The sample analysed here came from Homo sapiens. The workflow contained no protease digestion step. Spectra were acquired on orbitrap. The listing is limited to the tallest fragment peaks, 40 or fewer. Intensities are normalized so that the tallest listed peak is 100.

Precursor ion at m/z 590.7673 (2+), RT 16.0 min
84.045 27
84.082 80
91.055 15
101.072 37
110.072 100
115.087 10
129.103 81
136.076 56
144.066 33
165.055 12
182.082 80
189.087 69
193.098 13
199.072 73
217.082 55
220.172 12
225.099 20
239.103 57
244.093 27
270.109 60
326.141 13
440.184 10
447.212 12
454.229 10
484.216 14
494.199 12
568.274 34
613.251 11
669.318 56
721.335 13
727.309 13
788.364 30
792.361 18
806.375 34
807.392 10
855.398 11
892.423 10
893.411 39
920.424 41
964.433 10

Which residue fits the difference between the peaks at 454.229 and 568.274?
Between the peaks lies a gap of 114.045, matching asparagine (N), for which the residue mass is 114.043.

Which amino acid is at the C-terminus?
It is tyrosine (Y).

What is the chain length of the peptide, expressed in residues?
11 amino acid residues.

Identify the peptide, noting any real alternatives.
1. DTASHTNKSGY | 99%

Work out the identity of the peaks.
y1 (182.082); y2 (239.103); y3 (326.141); y4 (454.229); y5 (568.274); y6 (669.318); y7 (806.375); y8 (893.411); y8++ (447.212); y9 (964.433); b2 (217.082); b6 (613.251); b7 (727.309); b8 (855.398); y7-H2O (788.364); b2-H2O (199.072); b3-H2O (270.109); b5-H2O (494.199); a2 (189.087); internal SH (225.099); Imm-K-NH3 (84.082); Imm-H (110.072); Imm-Y (136.076)

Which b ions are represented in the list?
b2, b6, b7 and b8.

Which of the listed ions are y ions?
y1, y2, y3, y4, y5, y6, y7, y8 and y9.

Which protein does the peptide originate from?
Sortilin (SORT1, Q99523), residues 811 to 821.

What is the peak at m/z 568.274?
m/z: 568.274 | Ion: y5 | Description: the last 5 residues (NKSGY), charge 1+